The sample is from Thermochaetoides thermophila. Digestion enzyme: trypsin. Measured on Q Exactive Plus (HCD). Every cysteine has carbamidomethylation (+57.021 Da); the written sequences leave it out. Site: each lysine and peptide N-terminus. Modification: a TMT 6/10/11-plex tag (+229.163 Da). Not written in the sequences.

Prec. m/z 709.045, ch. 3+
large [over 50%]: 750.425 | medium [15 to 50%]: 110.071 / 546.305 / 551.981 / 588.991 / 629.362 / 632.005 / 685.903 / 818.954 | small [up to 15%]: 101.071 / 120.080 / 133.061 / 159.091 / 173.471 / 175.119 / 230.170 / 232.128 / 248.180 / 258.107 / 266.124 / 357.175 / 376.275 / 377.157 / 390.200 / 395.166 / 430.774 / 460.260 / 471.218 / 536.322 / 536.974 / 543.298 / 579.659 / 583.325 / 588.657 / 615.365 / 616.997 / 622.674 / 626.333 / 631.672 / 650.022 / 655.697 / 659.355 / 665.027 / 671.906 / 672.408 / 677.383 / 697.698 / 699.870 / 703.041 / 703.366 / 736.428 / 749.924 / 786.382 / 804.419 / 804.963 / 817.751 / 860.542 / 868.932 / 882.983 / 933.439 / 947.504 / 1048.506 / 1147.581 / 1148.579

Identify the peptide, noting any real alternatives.
CIKPGGWLEHQEVN, 99%

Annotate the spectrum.
101.071 imm. Q; 110.071 imm. H; 133.061 y1; 159.091 imm. W; 230.170 cleaved tag; 232.128 y2; 258.107 int(QE); 266.124 int(HQ); 357.175 int(QEV); 377.157 int(EHQ-H2O); 390.200 b1; 395.166 int(EHQ); 430.774 b3++; 471.218 y4-H2O; 536.322 b6++; 629.362 b7++; 685.903 b8++; 703.041 parent-H2O+++; 703.366 parent-NH3+++; 750.425 b9++; 818.954 b10++; 860.542 b3; 882.983 b11++; 947.504 b12++

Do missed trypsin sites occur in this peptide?
Zero missed sites.